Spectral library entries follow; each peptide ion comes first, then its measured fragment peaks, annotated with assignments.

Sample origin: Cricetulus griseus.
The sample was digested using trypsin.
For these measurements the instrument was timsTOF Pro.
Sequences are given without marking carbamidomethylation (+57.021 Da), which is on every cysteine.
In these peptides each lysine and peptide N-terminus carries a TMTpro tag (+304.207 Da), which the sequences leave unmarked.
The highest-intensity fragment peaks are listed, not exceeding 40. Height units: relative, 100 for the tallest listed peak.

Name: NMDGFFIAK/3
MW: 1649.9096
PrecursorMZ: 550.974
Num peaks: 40
103.055 11
110.072 10
118.065 2
120.082 100 F immonium
121.082 4
149.063 3
159.094 3
173.153 1
227.144 1
229.100 1
233.110 2
253.098 1
253.244 47
255.250 58
257.257 51
261.270 38
265.284 47
271.152 2
281.200 1
289.136 2
305.209 1
311.172 1
355.279 2
419.260 3 b1+
436.300 1
451.322 5 y1+
461.303 1
522.355 12 y2+
549.320 2
558.339 1
635.440 3 y3+
664.328 2
665.324 10 b3+
722.344 25 b4+
779.458 1
841.421 11 a5+
869.418 7 b5+
988.478 1
1029.544 1
1514.899 1
Confidence in the match: high, 99%

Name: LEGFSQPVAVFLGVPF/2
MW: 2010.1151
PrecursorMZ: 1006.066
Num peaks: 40
120.082 52 F immonium
159.093 5
169.134 49 PV-CO internal
171.111 6 VA internal
173.116 3
181.095 4
197.129 20 PV internal
233.165 4
251.249 17
255.252 18
257.252 32
259.265 32
263.138 15 y2+
263.277 31
267.292 26
268.165 8 PVA internal
285.224 5
389.248 4
417.250 3 VAVF internal
433.223 3
474.760 4
488.295 3
567.824 5
598.295 3
751.429 9 b4+
838.454 4 b5+
948.509 3 b6-H2O+
966.520 68 b6+
1049.624 4
1063.566 17 b7+
1144.633 7 b8-H2O+
1162.645 51 b8+
1233.678 100 b9+
1304.768 5
1332.740 96 b10+
1479.810 41 b11+
1565.833 6
1592.908 15 b12+
1621.919 4 a13+
1649.910 13 b13+
Confidence in the match: high, 99%

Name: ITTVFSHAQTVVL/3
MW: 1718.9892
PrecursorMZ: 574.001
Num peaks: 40
103.057 9
110.072 100 H immonium
120.081 77 F immonium
136.083 14
159.093 9
185.094 9
251.208 69
255.250 83
259.132 12
259.265 71
261.270 89
263.272 83
267.290 78
303.163 9
309.210 7
335.166 6
345.256 8
347.170 6
357.186 6
418.296 8 b1+
436.257 6
507.250 6
519.344 7 b2+
541.306 8
545.811 10 b7++
564.402 7
602.380 11 b3-H2O+
620.394 29 b3+
675.376 7
686.884 8 b10-H2O++
691.460 7
719.461 39 b4+
866.529 13 b5+
935.549 9 b6-H2O+
953.560 27 b6+
1062.630 11
1161.664 22 b8+
1178.682 10
1263.770 8
1289.708 11 b9+
Confidence in the match: high, 99%

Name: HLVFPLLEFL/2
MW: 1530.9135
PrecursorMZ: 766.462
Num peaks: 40
110.072 6 H immonium
120.081 100 F immonium
169.122 6
183.149 36 PL-CO internal
185.126 7
199.184 5
211.145 11 PL internal
251.250 45
255.249 53
257.255 44
261.270 51
263.273 63
265.284 51
313.719 5
317.173 5
327.718 6
414.276 13 a1+
433.297 5
442.272 34 b1+
453.270 12 PLLE internal
555.354 37 b2+
572.372 7
600.341 6 PLLEF internal
626.427 4 a3+
654.422 60 b3+
748.395 5
762.468 12
773.499 14 a4+
801.491 90 b4+
875.556 4
898.546 26 b5+
983.656 11
1011.627 39 b6+
1118.654 6
1124.717 11 b7+
1225.735 5
1253.760 16 b8+
1513.994 4
1529.828 4
1533.804 35
Confidence in the match: high, 99%